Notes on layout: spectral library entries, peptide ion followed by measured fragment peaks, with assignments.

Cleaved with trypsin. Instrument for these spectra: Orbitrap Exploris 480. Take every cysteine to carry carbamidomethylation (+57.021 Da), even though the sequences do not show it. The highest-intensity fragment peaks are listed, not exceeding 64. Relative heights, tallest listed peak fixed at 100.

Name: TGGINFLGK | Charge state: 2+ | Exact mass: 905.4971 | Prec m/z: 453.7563
    m/z 110.071, intensità 2
    m/z 113.071, intensità 3
    m/z 115.050, intensità 2 <internal-GG>
    m/z 119.082, intensità 2
    m/z 120.081, intensità 12 <imm. F>
    m/z 129.102, intensità 9 <y1-H2O>
    m/z 130.086, intensità 5 <y1-NH3>
    m/z 136.076, intensità 2
    m/z 141.066, intensità 2 <b2-H2O>
    m/z 143.118, intensità 41 <internal-GI-CO>
    m/z 147.113, intensità 7 <y1>
    m/z 159.076, intensità 24 <b2>
    m/z 171.113, intensità 12 <internal-GI>
    m/z 175.119, intensità 5
    m/z 177.102, intensità 4
    m/z 186.124, intensità 4 <y2-H2O>
    m/z 198.087, intensità 3 <b3-H2O>
    m/z 204.134, intensità 25 <y2>
    m/z 216.098, intensità 12 <b3>
    m/z 228.134, intensità 6 <internal-IN>
    m/z 233.165, intensità 2 <internal-FL-CO>
    m/z 234.124, intensità 5 <internal-NF-CO>
    m/z 257.162, intensità 2
    m/z 261.159, intensità 22 <internal-FL>
    m/z 262.119, intensità 9 <internal-NF>
    m/z 285.157, intensità 8 <internal-GIN>
    m/z 301.187, intensità 6
    m/z 317.218, intensità 17 <y3>
    m/z 342.177, intensità 2 <internal-GGIN>
    m/z 375.203, intensità 13 <internal-INF>
    m/z 404.229, intensità 5
    m/z 425.213, intensità 2 <b5-H2O>
    m/z 432.224, intensità 11 <internal-GINF>
    m/z 444.225, intensità 6
    m/z 444.751, intensità 3 <p-H2O²⁺>
    m/z 461.219, intensità 2
    m/z 461.251, intensità 3
    m/z 464.286, intensità 15 <y4>
    m/z 472.218, intensità 5
    m/z 489.245, intensità 8
    m/z 500.283, intensità 2
    m/z 517.312, intensità 2
    m/z 529.240, intensità 2
    m/z 531.325, intensità 22
    m/z 543.293, intensità 2
    m/z 557.308, intensità 8
    m/z 561.303, intensità 8 <y5-NH3>
    m/z 572.282, intensità 2 <b6-H2O>
    m/z 574.334, intensità 5
    m/z 578.329, intensità 41 <y5>
    m/z 585.305, intensità 4
    m/z 590.295, intensità 2 <b6>
    m/z 602.331, intensità 2
    m/z 642.325, intensità 2
    m/z 678.395, intensità 8
    m/z 691.413, intensità 11 <y6>
    m/z 718.390, intensità 3
    m/z 735.414, intensità 100
    m/z 748.434, intensità 37 <y7>
    m/z 787.444, intensità 2
    m/z 788.435, intensità 2 <y8-NH3>
    m/z 805.456, intensità 59 <y8>
    m/z 844.467, intensità 4
    m/z 871.466, intensità 2
END
Probability: 99%